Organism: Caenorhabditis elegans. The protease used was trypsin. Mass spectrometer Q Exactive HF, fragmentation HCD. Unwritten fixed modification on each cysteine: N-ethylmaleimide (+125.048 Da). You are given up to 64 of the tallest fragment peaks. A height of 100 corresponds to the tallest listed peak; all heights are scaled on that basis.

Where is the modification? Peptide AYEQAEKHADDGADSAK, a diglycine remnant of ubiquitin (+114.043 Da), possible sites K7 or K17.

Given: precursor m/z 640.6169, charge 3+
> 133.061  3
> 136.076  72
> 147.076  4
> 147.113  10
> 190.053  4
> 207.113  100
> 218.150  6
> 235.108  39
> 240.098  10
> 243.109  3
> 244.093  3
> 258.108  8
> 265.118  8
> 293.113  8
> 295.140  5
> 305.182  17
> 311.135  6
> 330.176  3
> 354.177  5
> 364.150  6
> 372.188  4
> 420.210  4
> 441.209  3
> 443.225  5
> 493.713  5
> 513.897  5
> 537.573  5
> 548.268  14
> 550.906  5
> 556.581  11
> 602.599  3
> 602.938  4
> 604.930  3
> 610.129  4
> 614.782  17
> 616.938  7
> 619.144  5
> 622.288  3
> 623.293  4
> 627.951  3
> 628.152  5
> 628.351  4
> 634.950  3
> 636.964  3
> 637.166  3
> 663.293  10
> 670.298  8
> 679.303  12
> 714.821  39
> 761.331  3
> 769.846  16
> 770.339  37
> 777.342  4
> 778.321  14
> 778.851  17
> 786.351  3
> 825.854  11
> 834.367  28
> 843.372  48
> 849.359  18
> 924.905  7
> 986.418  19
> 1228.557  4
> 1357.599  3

For y3 at 305.182, y9 at 849.359 and y10 at 986.418, K7 gives a match and placement on K17 gives none. The site turns out to be K7: AYEQAEK(gg)HADDGADSAK.

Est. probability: 99%
Fragment assignments: 136.076: imm. Y, 147.113: y1, 207.113: a2, 218.150: y2, 235.108: b2, 240.098: internal EQ-H2O, 244.093: internal DGA, 258.108: internal EQ, 265.118: internal YE-CO, 293.113: internal YE, 305.182: y3, 354.177: internal EK(gg)-H2O, 364.150: b3, 372.188: internal EK(gg), 420.210: y4, 443.225: internal AEK(gg), 493.713: y10²⁺, 548.268: y6, 614.782: y11²⁺, 616.938: y16³⁺, 663.293: y7, 670.298: y12-H2O²⁺, 679.303: y12²⁺, 714.821: y13²⁺, 769.846: y14-H2O²⁺, 770.339: y14-NH3²⁺, 778.321: y8, 778.851: y14²⁺, 834.367: y15-H2O²⁺, 843.372: y15²⁺, 849.359: y9, 924.905: y16²⁺, 986.418: y10, 1228.557: y11, 1357.599: y12